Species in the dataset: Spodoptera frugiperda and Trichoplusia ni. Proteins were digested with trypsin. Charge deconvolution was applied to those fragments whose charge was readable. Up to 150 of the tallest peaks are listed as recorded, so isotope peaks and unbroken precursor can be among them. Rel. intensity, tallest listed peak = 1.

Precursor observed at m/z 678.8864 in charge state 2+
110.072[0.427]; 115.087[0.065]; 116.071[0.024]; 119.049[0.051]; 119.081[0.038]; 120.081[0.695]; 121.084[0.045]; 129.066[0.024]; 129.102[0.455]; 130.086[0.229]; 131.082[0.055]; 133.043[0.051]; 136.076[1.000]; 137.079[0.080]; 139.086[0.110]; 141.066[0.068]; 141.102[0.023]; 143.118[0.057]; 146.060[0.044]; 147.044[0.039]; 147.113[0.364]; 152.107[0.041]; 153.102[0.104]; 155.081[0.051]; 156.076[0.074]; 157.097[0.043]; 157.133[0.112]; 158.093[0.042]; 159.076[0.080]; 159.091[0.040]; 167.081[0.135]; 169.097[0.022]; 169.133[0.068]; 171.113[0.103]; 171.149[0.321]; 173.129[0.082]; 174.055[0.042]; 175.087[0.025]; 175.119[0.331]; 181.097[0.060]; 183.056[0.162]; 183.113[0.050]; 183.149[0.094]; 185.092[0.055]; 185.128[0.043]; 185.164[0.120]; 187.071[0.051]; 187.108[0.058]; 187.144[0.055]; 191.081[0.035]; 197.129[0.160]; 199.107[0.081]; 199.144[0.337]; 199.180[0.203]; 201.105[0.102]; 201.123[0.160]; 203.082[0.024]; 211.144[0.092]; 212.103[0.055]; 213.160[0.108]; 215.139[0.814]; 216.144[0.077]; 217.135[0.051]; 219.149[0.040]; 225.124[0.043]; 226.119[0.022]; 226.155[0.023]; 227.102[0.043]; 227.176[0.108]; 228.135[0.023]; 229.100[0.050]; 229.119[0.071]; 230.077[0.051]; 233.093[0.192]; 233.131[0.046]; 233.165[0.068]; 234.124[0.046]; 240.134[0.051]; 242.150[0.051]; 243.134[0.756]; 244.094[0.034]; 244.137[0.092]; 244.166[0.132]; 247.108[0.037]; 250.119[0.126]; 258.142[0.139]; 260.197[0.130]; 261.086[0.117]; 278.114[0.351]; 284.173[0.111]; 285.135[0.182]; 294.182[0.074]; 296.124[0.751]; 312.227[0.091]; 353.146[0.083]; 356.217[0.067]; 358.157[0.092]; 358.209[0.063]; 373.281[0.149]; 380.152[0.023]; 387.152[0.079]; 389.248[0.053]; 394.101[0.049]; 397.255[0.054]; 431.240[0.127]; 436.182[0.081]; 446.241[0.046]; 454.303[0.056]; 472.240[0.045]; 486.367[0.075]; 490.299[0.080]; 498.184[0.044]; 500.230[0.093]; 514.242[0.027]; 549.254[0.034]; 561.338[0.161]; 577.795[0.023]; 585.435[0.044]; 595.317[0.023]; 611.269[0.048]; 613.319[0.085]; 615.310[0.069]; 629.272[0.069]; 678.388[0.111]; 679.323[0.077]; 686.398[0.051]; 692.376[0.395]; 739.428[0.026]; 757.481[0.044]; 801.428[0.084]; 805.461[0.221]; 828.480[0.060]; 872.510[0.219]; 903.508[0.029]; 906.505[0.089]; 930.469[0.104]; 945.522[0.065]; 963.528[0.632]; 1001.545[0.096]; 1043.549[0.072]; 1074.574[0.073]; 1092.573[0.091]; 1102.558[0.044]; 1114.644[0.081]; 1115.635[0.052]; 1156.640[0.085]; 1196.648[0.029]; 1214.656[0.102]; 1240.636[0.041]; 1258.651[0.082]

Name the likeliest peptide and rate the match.
LELEDGDVILLK (99%)

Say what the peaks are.
y1-H2O = 129.102, y1-NH3 = 130.086, y1 = 147.113, a2 = 215.139, a2 isotope = 216.144, b2-H2O = 225.124, b2 = 243.134, b2 isotope = 244.137, y2 = 260.197, b3 = 356.217, y3 = 373.281, y4 = 486.367, y5 = 585.435, y7 = 757.481, y8 = 872.510, y9 = 1001.545, y10 = 1114.644